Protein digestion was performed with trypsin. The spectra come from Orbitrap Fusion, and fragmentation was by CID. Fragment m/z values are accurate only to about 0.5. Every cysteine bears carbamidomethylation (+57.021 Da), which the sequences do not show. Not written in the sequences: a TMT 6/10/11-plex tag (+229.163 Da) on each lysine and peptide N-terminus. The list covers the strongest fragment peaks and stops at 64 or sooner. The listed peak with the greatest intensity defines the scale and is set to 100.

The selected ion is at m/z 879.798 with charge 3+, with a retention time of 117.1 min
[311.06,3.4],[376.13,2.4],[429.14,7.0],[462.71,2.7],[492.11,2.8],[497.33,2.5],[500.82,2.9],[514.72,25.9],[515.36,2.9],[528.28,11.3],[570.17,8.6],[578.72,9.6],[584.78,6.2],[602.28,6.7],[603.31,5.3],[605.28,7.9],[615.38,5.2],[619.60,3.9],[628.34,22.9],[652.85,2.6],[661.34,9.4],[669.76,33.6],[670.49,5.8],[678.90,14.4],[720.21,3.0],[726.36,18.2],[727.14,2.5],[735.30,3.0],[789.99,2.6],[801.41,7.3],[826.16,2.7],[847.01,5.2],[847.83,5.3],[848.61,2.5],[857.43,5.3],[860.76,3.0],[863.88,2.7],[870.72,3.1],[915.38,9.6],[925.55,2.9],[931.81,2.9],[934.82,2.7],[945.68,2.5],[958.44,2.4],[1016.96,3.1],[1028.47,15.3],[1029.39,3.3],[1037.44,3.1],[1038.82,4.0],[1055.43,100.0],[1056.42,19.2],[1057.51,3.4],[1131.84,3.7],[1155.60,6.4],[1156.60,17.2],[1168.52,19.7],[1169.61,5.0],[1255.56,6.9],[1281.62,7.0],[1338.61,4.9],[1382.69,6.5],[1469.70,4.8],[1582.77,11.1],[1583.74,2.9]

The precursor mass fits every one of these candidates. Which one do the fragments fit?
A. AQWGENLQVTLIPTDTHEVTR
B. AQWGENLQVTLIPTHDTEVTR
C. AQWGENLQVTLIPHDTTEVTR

Answer: B

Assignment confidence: 0.99
Peak labels:
ion	m/z
b7 2+	514.72
y9 2+	528.28
b8 2+	578.72
y10 2+	584.78
y5	605.28
b3	615.38
b9 2+	628.34
b10-H2O 2+	669.76
b10 2+	678.90
y6	720.21
b11-H2O 2+	726.36
b11 2+	735.30
b5	801.41
y7	857.43
b6	915.38
y8	958.44
b16 2+	1016.96
b7	1028.47
b7 13C	1029.39
y9-H2O	1037.44
y9	1055.43
y9 13C	1056.42
b8	1156.60
y10	1168.52
y10 13C	1169.61
b9	1255.56
y11	1281.62
b10-H2O	1338.61
y12	1382.69
b11	1469.70
b12	1582.77
b12 13C	1583.74